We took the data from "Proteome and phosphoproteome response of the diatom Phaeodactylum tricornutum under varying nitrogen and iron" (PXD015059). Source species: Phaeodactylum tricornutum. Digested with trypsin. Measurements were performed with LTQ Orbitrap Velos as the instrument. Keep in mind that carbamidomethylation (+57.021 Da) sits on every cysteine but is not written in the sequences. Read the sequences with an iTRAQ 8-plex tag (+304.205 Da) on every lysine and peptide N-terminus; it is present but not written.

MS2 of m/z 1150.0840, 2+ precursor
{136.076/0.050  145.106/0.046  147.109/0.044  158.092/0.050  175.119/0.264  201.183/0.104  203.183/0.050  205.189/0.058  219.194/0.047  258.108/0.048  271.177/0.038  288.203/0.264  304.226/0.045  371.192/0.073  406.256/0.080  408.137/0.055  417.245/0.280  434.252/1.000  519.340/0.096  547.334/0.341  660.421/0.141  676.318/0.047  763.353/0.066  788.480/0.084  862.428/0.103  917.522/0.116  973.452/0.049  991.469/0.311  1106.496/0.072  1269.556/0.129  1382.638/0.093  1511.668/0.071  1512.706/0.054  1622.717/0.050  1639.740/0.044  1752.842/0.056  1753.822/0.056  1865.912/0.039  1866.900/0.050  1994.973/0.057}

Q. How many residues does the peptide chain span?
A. Length: 17 residues.

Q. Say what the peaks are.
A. y_1 (175.12), y_2 (288.20), y_3 (417.25), y_6 (676.32), y_7 (763.35), y_8 (862.43), y_9 (991.47), y_10 (1106.50), y_11 (1269.56), y_12 (1382.64), y_13 (1511.67), y_14 (1639.74), y_15 (1752.84), y_16 (1865.91), b_1 (434.25), b_2 (547.33), b_3 (660.42), b_4 (788.48), b_5 (917.52), y_1-NH3 (158.09), y_2-NH3 (271.18), y_9-H2O (973.45), y_14-NH3 (1622.72), a_1 (406.26), a_2 (519.34), internal QE (258.11), internal LQE (371.19), internal YDE (408.14), Y immonium (136.08), y_16+i (1866.90)

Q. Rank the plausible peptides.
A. EILQEIYDEVSSGN[+0.9840]EIR
Match probability: 0.98
Other candidates: none

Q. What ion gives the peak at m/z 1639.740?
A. Ion: y_14. m/z: 1639.740. Corresponds to the last 14 residues (QEIYDEVSSGNEIR), charge 1+.